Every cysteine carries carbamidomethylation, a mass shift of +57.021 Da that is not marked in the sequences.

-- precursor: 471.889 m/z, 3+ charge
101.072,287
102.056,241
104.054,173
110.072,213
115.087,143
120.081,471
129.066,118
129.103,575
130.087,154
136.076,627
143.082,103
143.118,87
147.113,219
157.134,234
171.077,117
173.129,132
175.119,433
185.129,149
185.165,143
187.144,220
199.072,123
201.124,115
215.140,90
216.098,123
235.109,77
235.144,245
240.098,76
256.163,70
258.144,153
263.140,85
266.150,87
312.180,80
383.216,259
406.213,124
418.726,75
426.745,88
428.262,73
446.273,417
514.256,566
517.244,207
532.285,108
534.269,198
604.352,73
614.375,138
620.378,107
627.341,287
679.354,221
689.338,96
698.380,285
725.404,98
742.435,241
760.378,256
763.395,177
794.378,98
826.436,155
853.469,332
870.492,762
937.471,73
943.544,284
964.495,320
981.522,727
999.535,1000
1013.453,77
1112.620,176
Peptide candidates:
* NEDTQQALMAHR - 0.99
Elemental formula: C56H92N20O21S; Theoretical neutral mass: 1412.6467 Da; Share of listed intensity explained: 22%; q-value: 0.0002; Protein match: Ubiquitin fusion degradation protein 2, putative (Tb06.4M18.1010, Q584R0); Precursor neutral mass: 1412.645 Da; Order not shown by the fragments: N1-Q5
Fragment matches: y1 at 175.119, y2 at 312.180, y3 at 383.216, y4 at 514.256, y5 at 627.341, y6 at 698.380, y7 at 826.436, y8-NH3 at 937.471, a2 at 216.098, imm Q at 101.072, imm E at 102.056, imm M at 104.054, imm H at 110.072

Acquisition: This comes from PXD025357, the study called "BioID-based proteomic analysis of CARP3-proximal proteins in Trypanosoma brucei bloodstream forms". The sample is from Trypanosoma brucei. The sample: material: cells; time: bloodstream form. Protease used: trypsin. The mass spectrometer used for acquisition was Q Exactive. Where isotope peaks gave a fragment's charge, it was converted to its singly charged m/z.